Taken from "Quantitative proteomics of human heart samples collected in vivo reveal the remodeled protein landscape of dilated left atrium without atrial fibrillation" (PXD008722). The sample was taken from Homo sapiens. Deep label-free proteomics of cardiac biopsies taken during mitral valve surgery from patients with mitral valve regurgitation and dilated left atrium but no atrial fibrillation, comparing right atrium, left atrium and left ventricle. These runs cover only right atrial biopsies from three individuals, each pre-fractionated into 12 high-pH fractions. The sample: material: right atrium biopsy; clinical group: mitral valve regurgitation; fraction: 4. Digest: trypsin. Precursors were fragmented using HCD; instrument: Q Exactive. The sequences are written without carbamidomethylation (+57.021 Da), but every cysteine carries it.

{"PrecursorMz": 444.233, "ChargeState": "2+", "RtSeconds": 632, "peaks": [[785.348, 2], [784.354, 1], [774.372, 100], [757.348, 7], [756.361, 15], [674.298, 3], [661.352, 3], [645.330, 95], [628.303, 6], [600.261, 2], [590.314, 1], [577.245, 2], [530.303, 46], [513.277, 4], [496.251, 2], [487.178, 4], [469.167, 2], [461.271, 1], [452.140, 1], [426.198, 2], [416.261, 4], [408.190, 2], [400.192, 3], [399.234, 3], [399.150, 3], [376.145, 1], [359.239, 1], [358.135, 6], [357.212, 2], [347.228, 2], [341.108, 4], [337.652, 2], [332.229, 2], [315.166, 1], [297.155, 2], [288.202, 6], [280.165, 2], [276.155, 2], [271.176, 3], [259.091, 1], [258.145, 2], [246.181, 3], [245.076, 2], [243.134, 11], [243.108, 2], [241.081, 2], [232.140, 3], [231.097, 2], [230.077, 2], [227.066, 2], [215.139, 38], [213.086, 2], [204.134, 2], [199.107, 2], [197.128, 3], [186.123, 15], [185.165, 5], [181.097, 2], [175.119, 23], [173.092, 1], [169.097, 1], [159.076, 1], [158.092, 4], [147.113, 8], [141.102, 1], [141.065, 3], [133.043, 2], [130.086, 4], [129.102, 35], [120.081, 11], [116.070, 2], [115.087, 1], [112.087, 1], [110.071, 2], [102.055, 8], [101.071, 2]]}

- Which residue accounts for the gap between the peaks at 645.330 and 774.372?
  The peaks are 129.042 apart, matching glutamate (E) with residue mass 129.043.

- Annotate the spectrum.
  101.07: immonium Q, 102.06: immonium E, 112.09: immonium R-NH3, 158.09: y(1)-NH3, 175.12: y(1), 215.14: a(2), 227.07: ED-H2O internal, 230.08: DN internal, 243.11: NQ internal, 243.13: b(2), 245.08: ED internal, 271.18: y(2)-NH3, 288.20: y(2), 358.14: DNQ internal, 399.23: y(3)-NH3, 416.26: y(3), 487.18: EDNQ internal, 513.28: y(4)-NH3, 530.30: y(4), 600.26: b(5), 628.30: y(5)-NH3, 645.33: y(5), 756.36: y(6)-H2O, 757.35: y(6)-NH3, 774.37: y(6)

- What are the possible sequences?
  IEDNQIR
Probability: 99%
Other candidates: none in contention

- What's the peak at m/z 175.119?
  m/z 175.119 is assigned as y(1), that is, the last residue (R), charge 1+.